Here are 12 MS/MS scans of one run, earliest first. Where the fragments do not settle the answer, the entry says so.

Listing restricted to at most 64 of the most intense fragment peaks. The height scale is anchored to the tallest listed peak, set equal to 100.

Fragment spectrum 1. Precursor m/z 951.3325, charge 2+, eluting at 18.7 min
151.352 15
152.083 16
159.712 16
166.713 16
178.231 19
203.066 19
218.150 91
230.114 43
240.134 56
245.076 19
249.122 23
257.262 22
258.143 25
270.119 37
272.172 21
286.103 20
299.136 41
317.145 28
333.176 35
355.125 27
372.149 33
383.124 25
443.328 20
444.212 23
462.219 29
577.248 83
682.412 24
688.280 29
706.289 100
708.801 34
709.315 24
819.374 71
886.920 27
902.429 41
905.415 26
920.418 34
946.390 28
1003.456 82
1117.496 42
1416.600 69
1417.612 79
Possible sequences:
1) ESS(+79.97)DSTNT(+79.97)TIEDEDAK (0.35)
2) ES(+79.97)SDSTNT(+79.97)TIEDEDAK (0.35)
3) ESSDS(+79.97)TNT(+79.97)TIEDEDAK (0.20)
Ions assigned for the first candidate: int(DS) at 203.066, y2 at 218.150, int(ED) at 245.076, b3-98 at 286.103, y3 at 333.176, y4-18 at 444.212, y4 at 462.219, y5 at 577.248, y6-18 at 688.280, y6 at 706.289, y7 at 819.374, y8 at 920.418, y9-98 at 1003.456, y10-98 at 1117.496

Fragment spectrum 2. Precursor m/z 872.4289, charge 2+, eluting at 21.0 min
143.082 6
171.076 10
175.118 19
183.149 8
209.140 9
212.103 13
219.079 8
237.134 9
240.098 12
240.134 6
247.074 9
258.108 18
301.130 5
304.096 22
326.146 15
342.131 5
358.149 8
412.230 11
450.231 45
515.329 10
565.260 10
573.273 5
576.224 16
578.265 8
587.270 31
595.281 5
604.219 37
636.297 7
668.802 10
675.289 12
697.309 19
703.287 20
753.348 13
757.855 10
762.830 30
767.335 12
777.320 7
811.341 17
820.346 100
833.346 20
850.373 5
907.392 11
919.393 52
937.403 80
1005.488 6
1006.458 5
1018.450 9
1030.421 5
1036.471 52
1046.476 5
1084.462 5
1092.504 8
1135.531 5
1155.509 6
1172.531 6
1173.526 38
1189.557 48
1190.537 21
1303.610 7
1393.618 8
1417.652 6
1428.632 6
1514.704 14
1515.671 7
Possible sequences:
1) KTPNNPSC(+57.02)NTDLINR (0.90)
Ions assigned: y1 at 175.118, y4 at 515.329, y10^2 at 595.281, y13^2 at 757.855, y8 at 1005.488, y9 at 1092.504, y10-17 at 1172.531, y10 at 1189.557, y11 at 1303.610, y12 at 1417.652, y13 at 1514.704

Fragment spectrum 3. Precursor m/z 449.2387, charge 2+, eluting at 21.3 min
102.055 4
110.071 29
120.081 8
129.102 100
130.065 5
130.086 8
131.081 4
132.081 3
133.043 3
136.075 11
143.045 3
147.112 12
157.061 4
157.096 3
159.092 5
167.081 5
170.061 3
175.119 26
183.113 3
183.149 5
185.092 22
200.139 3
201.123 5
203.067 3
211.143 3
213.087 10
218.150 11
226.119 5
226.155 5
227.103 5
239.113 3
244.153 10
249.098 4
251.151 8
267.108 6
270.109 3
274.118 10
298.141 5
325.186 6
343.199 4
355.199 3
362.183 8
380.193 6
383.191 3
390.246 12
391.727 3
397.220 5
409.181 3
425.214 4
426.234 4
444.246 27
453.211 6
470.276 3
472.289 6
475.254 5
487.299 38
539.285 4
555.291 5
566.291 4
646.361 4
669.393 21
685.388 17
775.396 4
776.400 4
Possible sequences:
1) DPPLNVDK (0.90)
Ions assigned: y1-18 at 129.102, y1-17 at 130.086, y1 at 147.112, a2 at 185.092, b2 at 213.087, y6^2 at 343.199, y7^2 at 391.727, y4 at 475.254, y6 at 685.388

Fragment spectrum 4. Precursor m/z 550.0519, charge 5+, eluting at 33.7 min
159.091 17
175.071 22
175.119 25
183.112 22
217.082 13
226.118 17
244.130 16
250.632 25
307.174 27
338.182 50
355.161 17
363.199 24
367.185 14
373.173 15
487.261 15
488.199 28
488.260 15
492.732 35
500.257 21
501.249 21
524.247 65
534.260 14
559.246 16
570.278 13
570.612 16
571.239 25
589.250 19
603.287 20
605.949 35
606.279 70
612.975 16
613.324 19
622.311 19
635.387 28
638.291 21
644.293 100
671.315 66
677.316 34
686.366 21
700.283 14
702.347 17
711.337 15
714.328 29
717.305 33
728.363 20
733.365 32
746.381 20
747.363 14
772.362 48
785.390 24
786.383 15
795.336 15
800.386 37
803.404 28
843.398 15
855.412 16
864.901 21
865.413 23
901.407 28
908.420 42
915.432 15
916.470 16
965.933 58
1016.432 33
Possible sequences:
1) DKEDTQVDSEARPMKDETFGEYR (0.99)
Ions assigned: y1 at 175.119, int(DT) at 217.082, b2-18 at 226.118, b2 at 244.130, y2 at 338.182, b3-18 at 355.161, b3 at 373.173, b4 at 488.199, y4 at 524.247, b5-18 at 571.239, b5 at 589.250, y15^3 at 605.949, y15^3+i at 606.279, y10^2 at 638.291, y16^3 at 644.293, y5 at 671.315, y17^3 at 677.316, b6-17 at 700.283, b6 at 717.305, y6 at 772.362, y13^2 at 800.386, y14^2 at 864.901, y7 at 901.407, y15^2 at 908.420, y16^2 at 965.933, y8 at 1016.432

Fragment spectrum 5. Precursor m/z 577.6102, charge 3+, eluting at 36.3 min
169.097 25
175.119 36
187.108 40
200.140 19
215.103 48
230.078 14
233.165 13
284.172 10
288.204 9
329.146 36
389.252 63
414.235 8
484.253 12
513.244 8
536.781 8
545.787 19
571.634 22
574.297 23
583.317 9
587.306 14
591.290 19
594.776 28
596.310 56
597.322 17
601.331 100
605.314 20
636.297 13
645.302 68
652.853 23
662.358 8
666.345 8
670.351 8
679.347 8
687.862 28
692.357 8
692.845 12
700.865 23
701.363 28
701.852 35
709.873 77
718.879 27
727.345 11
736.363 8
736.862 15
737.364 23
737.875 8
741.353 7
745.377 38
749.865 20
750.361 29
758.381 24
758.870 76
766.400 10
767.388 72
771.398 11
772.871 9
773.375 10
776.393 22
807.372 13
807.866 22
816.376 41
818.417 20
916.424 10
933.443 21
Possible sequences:
1) VDNLTYRTS(+79.97)PDTLR (0.95)
2) VDNLTYRT(+79.97)SPDTLR (0.05)
Ions assigned for the first candidate: y1 at 175.119, a2 at 187.108, b2 at 215.103, int(DN) at 230.078, y2 at 288.204, b3 at 329.146, y3 at 389.252, y8^2 at 513.244, y9-98^2 at 545.787, y5-18 at 583.317, y9^2 at 594.776, y10-98^2 at 596.310, y5 at 601.331, y10-18^2 at 636.297, y10^2 at 645.302, y11-98^2 at 652.853, y6-98 at 670.351, y12-98^2 at 709.873, y12-18^2 at 749.865, y12-18^2+i at 750.361, y12^2 at 758.870, y13-98^2 at 767.388, y7-98 at 771.398, y13-18^2 at 807.372, y13-17^2 at 807.866, y13^2 at 816.376

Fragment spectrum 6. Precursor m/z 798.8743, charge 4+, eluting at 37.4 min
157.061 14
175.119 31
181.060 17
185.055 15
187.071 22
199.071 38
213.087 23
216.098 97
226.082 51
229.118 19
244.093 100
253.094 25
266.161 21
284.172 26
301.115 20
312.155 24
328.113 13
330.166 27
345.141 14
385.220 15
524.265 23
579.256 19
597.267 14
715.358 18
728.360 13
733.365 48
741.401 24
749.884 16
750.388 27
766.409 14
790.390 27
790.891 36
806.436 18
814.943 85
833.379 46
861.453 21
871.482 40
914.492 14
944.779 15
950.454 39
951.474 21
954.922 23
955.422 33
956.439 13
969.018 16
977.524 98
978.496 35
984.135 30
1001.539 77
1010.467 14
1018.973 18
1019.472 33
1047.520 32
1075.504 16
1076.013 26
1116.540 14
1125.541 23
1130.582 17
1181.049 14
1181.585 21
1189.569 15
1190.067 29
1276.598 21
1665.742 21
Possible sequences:
1) NETGGGEGIEVLKNEPYENDGEKGQYTHK (0.90)
Ions assigned: a2 at 216.098, b2-18 at 226.082, b2 at 244.093, y2-18 at 266.161, y2 at 284.172, int(GGGE) at 301.115, b3-17 at 328.113, y5-17^2 at 330.166, b3 at 345.141, y3 at 385.220, y9^2 at 524.265, y6-18 at 715.358, y6 at 733.365, y14^2 at 833.379, y7 at 861.453, y16^2 at 954.922, y16^2+i at 955.422, y17-17^2 at 1010.467, y17^2 at 1018.973, y17^2+i at 1019.472, y9 at 1047.520, y18^2 at 1075.504, y18^2+i at 1076.013, y19-17^2 at 1116.540, y20-17^2 at 1181.049, y20^2 at 1189.569, y20^2+i at 1190.067, y11 at 1276.598, y14 at 1665.742

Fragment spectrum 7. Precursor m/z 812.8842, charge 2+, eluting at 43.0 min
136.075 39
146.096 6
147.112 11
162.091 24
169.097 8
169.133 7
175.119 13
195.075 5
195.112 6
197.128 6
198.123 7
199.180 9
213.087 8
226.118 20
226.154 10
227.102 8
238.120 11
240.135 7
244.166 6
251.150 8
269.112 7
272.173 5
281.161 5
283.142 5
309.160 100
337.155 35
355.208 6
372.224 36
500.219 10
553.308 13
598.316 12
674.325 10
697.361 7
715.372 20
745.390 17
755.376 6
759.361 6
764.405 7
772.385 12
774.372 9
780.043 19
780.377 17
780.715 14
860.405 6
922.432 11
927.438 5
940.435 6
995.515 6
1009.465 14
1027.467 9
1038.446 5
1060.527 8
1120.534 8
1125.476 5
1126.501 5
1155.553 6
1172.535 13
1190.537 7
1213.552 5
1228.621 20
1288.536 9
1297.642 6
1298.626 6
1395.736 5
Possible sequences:
1) KTS(+79.97)PASLDFPEPQK (0.90)
2) KT(+79.97)SPASLDFPEPQK (0.05)
Ions assigned for the first candidate: y1 at 147.112, y3 at 372.224, y5 at 598.316, y6 at 745.390, y7 at 860.405, b9 at 1027.467, y9 at 1060.527, b11-98 at 1155.553, y11 at 1228.621, y12-98 at 1297.642

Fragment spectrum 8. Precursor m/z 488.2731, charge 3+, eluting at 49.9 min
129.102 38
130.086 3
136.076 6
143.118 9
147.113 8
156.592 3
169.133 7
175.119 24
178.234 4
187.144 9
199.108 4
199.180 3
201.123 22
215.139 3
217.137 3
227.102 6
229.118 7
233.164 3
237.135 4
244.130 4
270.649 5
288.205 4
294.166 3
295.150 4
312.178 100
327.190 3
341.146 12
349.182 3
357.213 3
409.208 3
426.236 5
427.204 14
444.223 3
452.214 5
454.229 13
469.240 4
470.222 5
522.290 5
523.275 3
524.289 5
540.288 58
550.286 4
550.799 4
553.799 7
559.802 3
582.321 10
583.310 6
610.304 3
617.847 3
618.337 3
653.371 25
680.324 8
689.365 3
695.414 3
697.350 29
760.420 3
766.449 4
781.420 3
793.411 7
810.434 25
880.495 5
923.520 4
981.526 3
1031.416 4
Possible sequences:
1) DLKPENILLDHR (0.50)
2) DLKPENLILDHR (0.50)
Ions assigned for the first candidate: y2^2 at 156.592, y1 at 175.119, int(PE-28) at 199.108, a2 at 201.123, int(PE) at 227.102, b2 at 229.118, y4^2 at 270.649, y2-18 at 294.166, y2-17 at 295.150, y2 at 312.178, y5^2 at 327.190, int(PEN) at 341.146, b6^2 at 349.182, b3 at 357.213, y3 at 427.204, int(PENI) at 454.229, int(KPEN) at 469.240, y4 at 540.288, y9^2 at 553.799, b5 at 583.310, y10^2 at 617.847, y5 at 653.371, b6-17 at 680.324, b6 at 697.350, y6 at 766.449, b7-17 at 793.411, b7 at 810.434, y7 at 880.495, b8 at 923.520

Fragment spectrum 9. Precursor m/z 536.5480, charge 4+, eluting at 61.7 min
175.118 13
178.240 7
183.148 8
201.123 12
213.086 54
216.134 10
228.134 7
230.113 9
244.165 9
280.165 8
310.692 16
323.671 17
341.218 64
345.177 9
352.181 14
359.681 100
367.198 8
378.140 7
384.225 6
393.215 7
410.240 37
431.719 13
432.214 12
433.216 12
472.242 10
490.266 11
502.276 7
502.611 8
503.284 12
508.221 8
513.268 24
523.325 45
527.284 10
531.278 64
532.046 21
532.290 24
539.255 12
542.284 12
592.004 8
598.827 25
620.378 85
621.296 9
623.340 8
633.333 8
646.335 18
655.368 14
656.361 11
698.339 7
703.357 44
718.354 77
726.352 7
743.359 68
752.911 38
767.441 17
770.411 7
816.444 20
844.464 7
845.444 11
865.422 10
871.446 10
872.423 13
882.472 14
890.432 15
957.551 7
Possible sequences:
1) QEINYTRPVIILGPMKDR (0.60)
2) other (0.40)
Ions assigned: y1 at 175.118, a2 at 230.113, y5^2 at 323.671, y6^2 at 352.181, precursor-18^4 at 532.046, precursor-17^4 at 532.290, b9-18^2 at 542.284, b10-18^2 at 598.827, y5 at 646.335, b11-18^2 at 655.368, y6 at 703.357, y7 at 816.444

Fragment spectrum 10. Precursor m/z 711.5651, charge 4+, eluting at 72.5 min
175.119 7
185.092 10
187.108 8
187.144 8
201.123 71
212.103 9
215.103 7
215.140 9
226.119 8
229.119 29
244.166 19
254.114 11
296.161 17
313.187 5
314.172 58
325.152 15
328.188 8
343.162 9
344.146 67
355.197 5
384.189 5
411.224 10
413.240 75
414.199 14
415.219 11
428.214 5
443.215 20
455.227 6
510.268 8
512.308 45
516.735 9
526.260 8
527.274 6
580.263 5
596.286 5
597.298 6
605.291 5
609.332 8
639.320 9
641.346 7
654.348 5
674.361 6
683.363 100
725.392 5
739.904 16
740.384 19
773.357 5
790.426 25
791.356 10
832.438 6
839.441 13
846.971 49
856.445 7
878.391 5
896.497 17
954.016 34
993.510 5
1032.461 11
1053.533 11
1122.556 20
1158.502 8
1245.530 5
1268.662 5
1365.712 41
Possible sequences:
1) (+42.01)-AASAAAT(+79.97)AAASAATAASAASGSPGSGEGSAGGEK (0.30)
2) (+42.01)-AASAAATAAASAATAASAASGS(+79.97)PGSGEGSAGGEK (0.10)
3) (+42.01)-AASAAATAAAS(+79.97)AATAASAASGSPGSGEGSAGGEK (0.10)
4) other (0.50)
Ions assigned for the first candidate: b2 at 185.092, b3-18 at 254.114, b4-18 at 325.152, b4 at 343.162, b5 at 414.199, y12^2 at 516.735, y7 at 605.291, y9 at 791.356, y10 at 878.391, y12 at 1032.461, y14-18 at 1158.502, y15-18 at 1245.530
Looks chimeric with: DLDVITIPSKDVVMVHEPK, charge 3, m/z 712.39; its peaks: b2 at 229.119, y2 at 244.166, b3 at 344.146, b4 at 443.215, y4 at 510.268, y7 at 839.441, y11 at 1268.662

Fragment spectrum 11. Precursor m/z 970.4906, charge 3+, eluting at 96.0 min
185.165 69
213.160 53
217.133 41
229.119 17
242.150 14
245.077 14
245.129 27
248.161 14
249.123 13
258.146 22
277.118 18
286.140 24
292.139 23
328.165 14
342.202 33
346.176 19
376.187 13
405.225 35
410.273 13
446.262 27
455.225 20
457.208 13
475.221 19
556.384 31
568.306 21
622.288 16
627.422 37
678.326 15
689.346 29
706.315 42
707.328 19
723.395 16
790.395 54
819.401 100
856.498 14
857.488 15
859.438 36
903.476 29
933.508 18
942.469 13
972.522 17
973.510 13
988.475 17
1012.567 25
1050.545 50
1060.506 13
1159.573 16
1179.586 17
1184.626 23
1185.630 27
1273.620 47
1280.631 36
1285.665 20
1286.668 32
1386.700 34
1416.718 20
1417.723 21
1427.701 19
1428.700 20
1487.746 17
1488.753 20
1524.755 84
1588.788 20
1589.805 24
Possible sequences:
1) IVEFLQSFDEITAMTGDGVNDAPALKK (0.90)
Ions assigned: a2 at 185.165, b2 at 213.160, b3 at 342.202, int(VEF) at 376.187, int(PALK) at 410.273, y5 at 556.384, y6 at 627.422, y8 at 856.498, y10 at 1012.567, y12 at 1184.626, y12+i at 1185.630, y13 at 1285.665, y13+i at 1286.668, y14 at 1416.718, y14+i at 1417.723, y15 at 1487.746, y15+i at 1488.753, y16 at 1588.788, y16+i at 1589.805
Looks chimeric with: DGIEPGHIPGSVNIPFTEFLTNEGLEK, charge 3, m/z 970.82; its peaks: b3 at 286.140, y4 at 446.262, y6 at 689.346, b7 at 706.315, y7 at 790.395, b8 at 819.401, y8 at 903.476, y9 at 1050.545, b11 at 1060.506, b12 at 1159.573, y10 at 1179.586, b13 at 1273.620, y11 at 1280.631, b14 at 1386.700, y12 at 1427.701, y13 at 1524.755

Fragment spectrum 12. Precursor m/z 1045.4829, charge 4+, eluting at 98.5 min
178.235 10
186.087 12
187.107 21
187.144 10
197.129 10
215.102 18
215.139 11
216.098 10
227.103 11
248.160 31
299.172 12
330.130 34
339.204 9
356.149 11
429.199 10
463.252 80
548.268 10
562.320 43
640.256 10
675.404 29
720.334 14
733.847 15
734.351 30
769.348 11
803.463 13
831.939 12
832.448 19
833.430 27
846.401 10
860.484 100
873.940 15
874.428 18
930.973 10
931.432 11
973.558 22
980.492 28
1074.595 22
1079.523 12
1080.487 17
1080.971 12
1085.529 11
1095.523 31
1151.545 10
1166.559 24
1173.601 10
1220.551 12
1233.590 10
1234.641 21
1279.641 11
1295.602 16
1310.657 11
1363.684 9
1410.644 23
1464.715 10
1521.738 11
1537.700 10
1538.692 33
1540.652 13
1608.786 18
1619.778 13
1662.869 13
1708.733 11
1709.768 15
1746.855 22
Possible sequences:
1) QPLQFHVFDAEDGATS(+79.97)PSSDTFLGSTEC(+57.02)TLGQIVSQTK (0.55)
2) QPLQFHVFDAEDGATSPS(+79.97)SDTFLGSTEC(+57.02)TLGQIVSQTK (0.10)
3) QPLQFHVFDAEDGATSPSS(+79.97)DTFLGSTEC(+57.02)TLGQIVSQTK (0.10)
4) QPLQFHVFDAEDGATSPSSDT(+79.97)FLGSTEC(+57.02)TLGQIVSQTK (0.05)
5) other (0.20)
Ions assigned for the first candidate: int(GQ) at 186.087, int(VS) at 187.107, int(TL-28) at 187.144, int(TL-18) at 197.129, int(TL) at 215.139, int(SQ) at 216.098, y2 at 248.160, int(LGQ) at 299.172, b3 at 339.204, y4 at 463.252, b9-17^2 at 548.268, y5 at 562.320, y6 at 675.404, b13-18^2 at 733.847, b6-17 at 734.351, b14-18^2 at 769.348, y7 at 803.463, b7-18 at 832.448, b7-17 at 833.430, y8 at 860.484, y9 at 973.558, b8-17 at 980.492, b9-17 at 1095.523, b10-17 at 1166.559, y11 at 1234.641, b11-17 at 1295.602, y12 at 1363.684, b12-17 at 1410.644, y13 at 1464.715, b14-18 at 1537.700, b14-17 at 1538.692, y15 at 1608.786

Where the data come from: Species: Mus musculus. Experimental condition: strain: C57; material: sensorimotor cortex homogenate; treatment: alpha-synuclein preformed fibrils; time: 3 months post-injection; extract: phosphopeptide enrichment (PolyMAC). Proteins were subjected to digestion with trypsin. Run on Orbitrap Fusion Lumos, fragmented with HCD.